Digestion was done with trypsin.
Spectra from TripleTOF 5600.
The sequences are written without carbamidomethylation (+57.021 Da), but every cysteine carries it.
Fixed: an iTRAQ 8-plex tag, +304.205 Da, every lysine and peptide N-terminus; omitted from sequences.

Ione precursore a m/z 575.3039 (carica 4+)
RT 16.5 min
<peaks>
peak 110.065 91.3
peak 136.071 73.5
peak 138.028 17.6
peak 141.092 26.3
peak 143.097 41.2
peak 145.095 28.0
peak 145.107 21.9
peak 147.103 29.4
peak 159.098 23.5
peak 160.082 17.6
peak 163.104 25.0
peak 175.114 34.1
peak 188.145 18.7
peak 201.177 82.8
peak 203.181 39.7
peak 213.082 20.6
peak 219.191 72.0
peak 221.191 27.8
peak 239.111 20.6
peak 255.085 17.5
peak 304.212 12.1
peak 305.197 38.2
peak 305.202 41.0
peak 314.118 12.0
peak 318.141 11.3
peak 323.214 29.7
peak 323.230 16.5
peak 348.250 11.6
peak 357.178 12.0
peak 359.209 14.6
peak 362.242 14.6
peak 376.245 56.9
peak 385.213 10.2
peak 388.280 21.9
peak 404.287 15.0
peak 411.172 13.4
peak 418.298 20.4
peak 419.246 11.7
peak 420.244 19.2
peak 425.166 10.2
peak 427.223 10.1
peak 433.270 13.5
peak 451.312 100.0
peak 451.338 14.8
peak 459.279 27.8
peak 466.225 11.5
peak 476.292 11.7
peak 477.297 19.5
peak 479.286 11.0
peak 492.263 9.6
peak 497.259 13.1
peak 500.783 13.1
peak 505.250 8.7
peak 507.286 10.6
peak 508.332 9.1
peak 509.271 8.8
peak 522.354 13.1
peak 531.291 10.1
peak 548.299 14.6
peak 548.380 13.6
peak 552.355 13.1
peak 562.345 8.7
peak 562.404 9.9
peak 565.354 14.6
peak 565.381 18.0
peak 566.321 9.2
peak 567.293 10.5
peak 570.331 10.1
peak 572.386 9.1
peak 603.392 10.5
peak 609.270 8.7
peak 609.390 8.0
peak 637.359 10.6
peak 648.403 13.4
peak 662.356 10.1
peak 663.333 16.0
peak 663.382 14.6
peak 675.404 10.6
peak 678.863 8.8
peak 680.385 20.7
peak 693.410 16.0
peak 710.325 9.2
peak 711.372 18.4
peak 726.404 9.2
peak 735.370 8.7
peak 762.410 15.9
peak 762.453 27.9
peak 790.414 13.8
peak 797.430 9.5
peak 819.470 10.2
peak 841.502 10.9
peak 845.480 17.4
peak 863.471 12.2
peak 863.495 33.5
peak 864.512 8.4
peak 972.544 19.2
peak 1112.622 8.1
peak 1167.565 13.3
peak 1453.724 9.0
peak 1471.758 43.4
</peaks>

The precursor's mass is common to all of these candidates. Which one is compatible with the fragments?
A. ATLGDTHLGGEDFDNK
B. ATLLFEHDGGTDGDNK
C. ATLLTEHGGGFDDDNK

A fits best. Counting the matched b and y ions gives 8 for A, 5 for B and 5 for C.

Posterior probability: 99%
Fragment matches: y1 at 451.31, y2 at 565.35, y3 at 680.39, b1 at 376.25, b2 at 477.30, b6 at 863.47, b11 2+ at 678.86, b12 at 1471.76, y8-H2O at 1167.57, b2-H2O at 459.28, b6-H2O at 845.48, b8-H2O 2+ at 548.30, b12-H2O at 1453.72, a1 at 348.25